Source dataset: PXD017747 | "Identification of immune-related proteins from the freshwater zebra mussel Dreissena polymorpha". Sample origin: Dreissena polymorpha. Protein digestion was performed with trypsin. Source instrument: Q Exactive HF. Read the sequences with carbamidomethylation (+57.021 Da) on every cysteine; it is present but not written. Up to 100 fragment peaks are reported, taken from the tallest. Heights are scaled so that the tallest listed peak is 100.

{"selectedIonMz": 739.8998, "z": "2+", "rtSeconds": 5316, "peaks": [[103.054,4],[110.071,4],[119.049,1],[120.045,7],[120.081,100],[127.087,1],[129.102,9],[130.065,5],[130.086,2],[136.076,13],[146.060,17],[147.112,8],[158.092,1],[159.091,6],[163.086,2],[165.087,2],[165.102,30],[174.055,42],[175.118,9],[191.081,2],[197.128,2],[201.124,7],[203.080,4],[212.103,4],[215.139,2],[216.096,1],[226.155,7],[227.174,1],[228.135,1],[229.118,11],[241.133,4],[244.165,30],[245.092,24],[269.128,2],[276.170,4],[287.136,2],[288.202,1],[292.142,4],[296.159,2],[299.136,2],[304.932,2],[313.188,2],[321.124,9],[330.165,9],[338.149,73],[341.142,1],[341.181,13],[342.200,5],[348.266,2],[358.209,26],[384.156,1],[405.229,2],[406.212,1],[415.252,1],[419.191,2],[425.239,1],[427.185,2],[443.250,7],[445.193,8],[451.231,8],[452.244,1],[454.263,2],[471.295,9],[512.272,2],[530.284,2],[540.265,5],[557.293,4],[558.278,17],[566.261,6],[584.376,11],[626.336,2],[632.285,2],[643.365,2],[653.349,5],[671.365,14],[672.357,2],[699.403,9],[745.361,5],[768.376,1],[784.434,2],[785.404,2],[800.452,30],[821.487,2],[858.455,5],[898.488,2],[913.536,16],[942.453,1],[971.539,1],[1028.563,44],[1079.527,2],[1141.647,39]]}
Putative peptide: FW(+3.99)LDITDLLNPK - favoured, 70% / FW(+3.99)IDITDLLNPK - outside chance, 20%
Identified fragments, assuming the first: y1 (147.11), y2 (244.17), y3 (358.21), y4 (471.30), y5 (584.38), y6 (699.40), y7 (800.45), y8 (913.54), y9 (1028.56), y10 (1141.65), b2 (338.15), b3 (451.23), b4 (566.26), y1-H2O (129.10), y1-NH3 (130.09), y2-H2O (226.16), y3-NH3 (341.18), y4-NH3 (454.26), int(IT-H2O) (197.13), int(LD-CO) (201.12), int(NP) (212.10), int(IT) (215.14), int(LL) (227.17), int(LN) (228.14), int(LD) (229.12), int(DIT) (330.17), int(LDI) (342.20), int(W(+3.99)LD) (419.19), int(LDIT) (443.25), int(DITD) (445.19), immonium F (120.08), immonium W (159.09)